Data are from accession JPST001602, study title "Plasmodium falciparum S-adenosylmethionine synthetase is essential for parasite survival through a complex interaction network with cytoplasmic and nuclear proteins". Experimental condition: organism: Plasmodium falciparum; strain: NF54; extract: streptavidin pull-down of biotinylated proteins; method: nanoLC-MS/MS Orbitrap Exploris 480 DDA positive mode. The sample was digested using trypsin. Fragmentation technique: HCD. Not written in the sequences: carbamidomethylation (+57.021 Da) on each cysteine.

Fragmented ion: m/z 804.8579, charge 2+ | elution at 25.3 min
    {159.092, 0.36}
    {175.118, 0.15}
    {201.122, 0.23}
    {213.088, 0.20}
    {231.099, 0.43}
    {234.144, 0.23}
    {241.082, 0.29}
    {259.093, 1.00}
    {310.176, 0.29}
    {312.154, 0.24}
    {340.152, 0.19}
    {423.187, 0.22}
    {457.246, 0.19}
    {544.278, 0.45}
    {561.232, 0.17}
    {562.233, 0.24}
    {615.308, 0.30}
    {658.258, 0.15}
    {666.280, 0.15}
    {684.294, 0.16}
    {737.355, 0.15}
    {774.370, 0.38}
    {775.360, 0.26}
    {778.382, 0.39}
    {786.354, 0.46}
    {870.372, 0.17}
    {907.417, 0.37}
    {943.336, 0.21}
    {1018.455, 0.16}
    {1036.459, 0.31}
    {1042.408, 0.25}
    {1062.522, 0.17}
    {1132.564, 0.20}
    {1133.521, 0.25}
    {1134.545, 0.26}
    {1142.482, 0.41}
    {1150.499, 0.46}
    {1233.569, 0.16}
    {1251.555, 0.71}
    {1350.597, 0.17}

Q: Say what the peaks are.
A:
ion	m/z
y2 +YK	310.176
y3 +F	457.246
y4 +S	544.278
y5 +A	615.308
y6 +Y	778.382
y7 +E	907.417
y8 +E	1036.459
y9 +N	1150.499
y10 +T	1251.555
y11 +V	1350.597
b2 +EE	259.093
y8-H2O	1018.455
b2-H2O	241.082
b3-H2O	340.152
b6-H2O	684.294
a2	231.099
int VT	201.122

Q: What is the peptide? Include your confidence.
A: EEVTNEEYASFYK
Conf.: near certain, 99%